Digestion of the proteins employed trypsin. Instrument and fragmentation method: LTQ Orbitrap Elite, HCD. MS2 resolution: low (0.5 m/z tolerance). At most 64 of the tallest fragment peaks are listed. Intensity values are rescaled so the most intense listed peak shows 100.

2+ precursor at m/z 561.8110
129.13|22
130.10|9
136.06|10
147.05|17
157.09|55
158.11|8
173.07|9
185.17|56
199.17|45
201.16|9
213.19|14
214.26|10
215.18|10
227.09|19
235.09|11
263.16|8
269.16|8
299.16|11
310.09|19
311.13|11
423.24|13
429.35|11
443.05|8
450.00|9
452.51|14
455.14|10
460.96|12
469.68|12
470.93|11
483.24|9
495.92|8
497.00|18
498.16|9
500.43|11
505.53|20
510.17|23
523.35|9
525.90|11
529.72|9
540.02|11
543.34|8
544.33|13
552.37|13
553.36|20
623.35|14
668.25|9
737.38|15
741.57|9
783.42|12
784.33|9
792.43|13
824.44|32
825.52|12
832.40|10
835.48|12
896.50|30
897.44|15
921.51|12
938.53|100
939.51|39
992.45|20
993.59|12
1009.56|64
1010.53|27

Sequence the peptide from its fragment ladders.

Precursor neutral mass is 1121.607 Da (m/z 561.8110, charge state 2+).

The y-ion series, read from the C-terminus, with a start of 19.018 (water plus a proton):
y1 147.05: +128.03 = K/Q
y2 310.09: +163.04 = Y
y3 423.24: +113.15 = L/I
y4 510.17: +86.93 = S
y5 623.35: +113.18 = L/I
y6 737.38: +114.03 = N
y7 824.44: +87.06 = S
y8 938.53: +114.09 = N
y9 1009.56: +71.03 = A
Delta mass, final y ion to intact peptide (MH+): 113.05 = L/I

With a proton (1.007) as the starting point, the b ladder from the N-terminus reads:
b2 185.17: +184.16 = a gap that may be A + L/I, or P + S (this step gives no order)
b3 299.16: +113.99 = N

The sequence assigned to this spectrum is IANSNISLYK, and its computed mass is 1121.608 Da. The masses do not tell L from I or K from Q, so that choice is not read from the ladders.

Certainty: 99%
Ions assigned: 129.13 [y(1)-H2O], 136.06 [Imm-Y], 147.05 [y(1)], 157.09 [a(2)], 185.17 [b(2)], 299.16 [b(3)], 310.09 [y(2)], 423.24 [y(3)], 483.24 [b(5)-NH3], 510.17 [y(4)], 623.35 [y(5)], 737.38 [y(6)], 824.44 [y(7)], 825.52 [y(7) isotope], 938.53 [y(8)], 939.51 [y(8) isotope], 992.45 [y(9)-NH3], 993.59 [y(9)-NH3 isotope], 1009.56 [y(9)], 1010.53 [y(9) isotope]